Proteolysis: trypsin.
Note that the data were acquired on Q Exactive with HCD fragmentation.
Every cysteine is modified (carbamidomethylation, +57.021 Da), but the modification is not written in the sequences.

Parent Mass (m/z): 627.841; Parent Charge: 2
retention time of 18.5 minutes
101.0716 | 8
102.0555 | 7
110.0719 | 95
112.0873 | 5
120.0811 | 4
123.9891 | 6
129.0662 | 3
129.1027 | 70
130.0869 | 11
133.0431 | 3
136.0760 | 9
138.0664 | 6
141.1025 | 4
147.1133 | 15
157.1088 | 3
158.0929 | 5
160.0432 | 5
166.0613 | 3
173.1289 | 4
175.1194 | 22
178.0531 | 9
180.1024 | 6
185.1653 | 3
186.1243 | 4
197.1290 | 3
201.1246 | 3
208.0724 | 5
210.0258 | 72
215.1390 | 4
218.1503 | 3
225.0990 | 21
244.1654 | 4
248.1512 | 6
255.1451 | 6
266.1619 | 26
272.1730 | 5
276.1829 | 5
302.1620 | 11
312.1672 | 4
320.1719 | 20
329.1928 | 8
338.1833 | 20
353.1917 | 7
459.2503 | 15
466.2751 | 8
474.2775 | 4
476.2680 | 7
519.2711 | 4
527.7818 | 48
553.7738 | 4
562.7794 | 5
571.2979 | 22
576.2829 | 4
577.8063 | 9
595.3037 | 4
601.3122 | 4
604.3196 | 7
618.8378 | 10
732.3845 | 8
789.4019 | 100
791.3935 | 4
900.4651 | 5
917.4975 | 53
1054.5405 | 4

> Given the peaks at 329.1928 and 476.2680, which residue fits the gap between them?
Gap: 147.0752 | Match: phenylalanine (F) | Residue mass: 147.0684

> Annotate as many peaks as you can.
[(175.1194, "y1"), (272.1730, "y2"), (329.1928, "y3"), (476.2680, "y4"), (604.3196, "y5"), (732.3845, "y6"), (789.4019, "y7"), (917.4975, "y8"), (459.2503, "y8^2"), (1054.5405, "y9"), (527.7818, "y9^2"), (571.2979, "y10^2"), (201.1246, "b2"), (338.1833, "b3"), (466.2751, "b4"), (157.1088, "y1-H2O"), (158.0929, "y1-NH3"), (255.1451, "y2-NH3"), (312.1672, "y3-NH3"), (900.4651, "y8-NH3"), (519.2711, "y9-NH3^2"), (562.7794, "y10-NH3^2"), (320.1719, "b3-H2O"), (173.1289, "a2"), (618.8378, "precursor-H2O^2"), (186.1243, "internal KG"), (225.0990, "internal SH"), (266.1619, "internal HK"), (353.1917, "internal SHK"), (101.0716, "imm. Q"), (110.0719, "imm. H"), (112.0873, "imm. R-NH3"), (120.0811, "imm. F")]

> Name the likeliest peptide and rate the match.
LSHKGQQFGPR (99%)

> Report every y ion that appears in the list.
y1, y2, y3, y4, y5, y6, y7, y8, y9 and y10.